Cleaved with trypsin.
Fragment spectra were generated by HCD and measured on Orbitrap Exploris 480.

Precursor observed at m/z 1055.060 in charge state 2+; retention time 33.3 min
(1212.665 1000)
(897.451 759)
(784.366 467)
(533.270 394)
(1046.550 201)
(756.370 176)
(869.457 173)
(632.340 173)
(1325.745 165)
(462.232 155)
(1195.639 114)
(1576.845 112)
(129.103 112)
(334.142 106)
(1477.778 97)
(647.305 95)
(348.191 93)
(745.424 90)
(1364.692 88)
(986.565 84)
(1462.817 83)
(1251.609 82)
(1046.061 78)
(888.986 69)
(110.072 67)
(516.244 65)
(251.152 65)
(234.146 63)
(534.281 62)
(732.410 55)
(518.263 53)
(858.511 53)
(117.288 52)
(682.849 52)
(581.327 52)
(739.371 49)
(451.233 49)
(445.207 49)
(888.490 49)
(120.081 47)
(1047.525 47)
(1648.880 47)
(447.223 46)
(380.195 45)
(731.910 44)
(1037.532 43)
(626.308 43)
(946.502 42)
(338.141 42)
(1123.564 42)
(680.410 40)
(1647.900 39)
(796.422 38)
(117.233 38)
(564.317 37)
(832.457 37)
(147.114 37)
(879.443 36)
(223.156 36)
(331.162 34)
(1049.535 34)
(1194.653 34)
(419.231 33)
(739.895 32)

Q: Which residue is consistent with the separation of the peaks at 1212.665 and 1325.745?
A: The distance between the peaks is 113.080, which fits the residue mass of leucine or isoleucine (L/I), 113.084.

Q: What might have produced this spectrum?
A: FADLAEHLPEGALLVANNSK
Confidence: 99%

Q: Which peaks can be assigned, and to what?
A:
y(12): 1212.665
b(8): 897.451
b(7): 784.366
y(5): 533.270
prec-NH3 2+: 1046.550
a(7): 756.370
a(8): 869.457
y(6): 632.340
y(13): 1325.745
y(4): 462.232
y(12)-NH3: 1195.639
b(15): 1576.845
y(1)-H2O: 129.103
b(3): 334.142
b(14): 1477.778
b(6): 647.305
y(3): 348.191
y(7): 745.424
b(13): 1364.692
y(10): 986.565
y(14): 1462.817
b(12): 1251.609
prec-H2O 2+: 1046.061
y(17) 2+ 13C: 888.986
immonium H: 110.072
y(5)-NH3: 516.244
internal HL: 251.152
y(2): 234.146
y(14) 2+ 13C: 732.410
b(5): 518.263
y(8): 858.511
b(13) 2+: 682.849
internal LAEH: 451.233
y(4)-NH3: 445.207
y(17) 2+: 888.490
immonium F: 120.081
b(4): 447.223
internal EHL: 380.195
y(14) 2+: 731.910
b(12) 2+: 626.308
y(1): 147.114
b(8)-H2O: 879.443
internal HL-CO: 223.156
y(3)-NH3: 331.162
y(12)-H2O: 1194.653
a(4): 419.231

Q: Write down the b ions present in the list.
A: b3, b4, b5, b6, b7, b8, b12, b13, b14 and b15.

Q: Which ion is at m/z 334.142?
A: Identity of m/z 334.142: b(3) - the first 3 residues (FAD), charge 1+.

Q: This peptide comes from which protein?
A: S-adenosylmethionine:tRNA ribosyltransferase-isomerase (queA, Q725S3, Nitratidesulfovibrio vulgaris), residues 52 to 71.